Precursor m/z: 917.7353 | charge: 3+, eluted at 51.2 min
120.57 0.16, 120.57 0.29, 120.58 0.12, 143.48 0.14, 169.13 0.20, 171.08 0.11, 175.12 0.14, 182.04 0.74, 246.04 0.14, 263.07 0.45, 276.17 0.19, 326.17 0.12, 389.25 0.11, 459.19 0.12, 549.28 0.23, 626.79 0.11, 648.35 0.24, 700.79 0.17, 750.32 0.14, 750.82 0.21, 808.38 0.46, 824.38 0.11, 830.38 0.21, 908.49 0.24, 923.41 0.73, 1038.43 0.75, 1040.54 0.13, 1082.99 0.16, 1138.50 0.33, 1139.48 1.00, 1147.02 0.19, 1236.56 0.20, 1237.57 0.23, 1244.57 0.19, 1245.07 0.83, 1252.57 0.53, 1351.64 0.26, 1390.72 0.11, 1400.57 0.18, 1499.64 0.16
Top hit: DM(+15.99)PVENYDKYEVLTDN(+0.98)C(+57.02)VC(+57.02)ITR
Confidence: almost certain, 99%
Mods: oxidation on M2, deamidation on N16, carbamidomethylation on C17 and carbamidomethylation on C19 | Theoretical neutral mass: 2750.1874 Da | Matched intensity: 72% | Backbone bonds with an ion: 13 of 21 | Observed mass: 2750.184 Da | Order not shown by the fragments: D1-M2, P3-V4, E5-E11
Annotation: 175.12: y1, 263.07: b2, 276.17: y2, 326.17: internal-PVE, 389.25: y3, 459.19: b4, 549.28: y4, 626.79: y10^2, 648.35: y5, 700.79: b11^2, 750.32: b12^2, 750.82: b12^2+i, 808.38: y6, 830.38: y20^3, 923.41: y7, 1038.43: y8, 1138.50: y18-17^2, 1139.48: y9, 1147.02: y18^2, 1236.56: y20-17^2, 1245.07: y20^2, 1252.57: y10, 1351.64: y11, 1400.57: b11, 1499.64: b12

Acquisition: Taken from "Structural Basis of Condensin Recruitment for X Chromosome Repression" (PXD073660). Organism: Caenorhabditis elegans. Experimental condition: treatment: BS3 cross-linking; dose: 0.5 mM BS3; extract: in-gel trypsin digest of cross-linked bands. The sample was digested using trypsin. The instrument used was Orbitrap Ascend.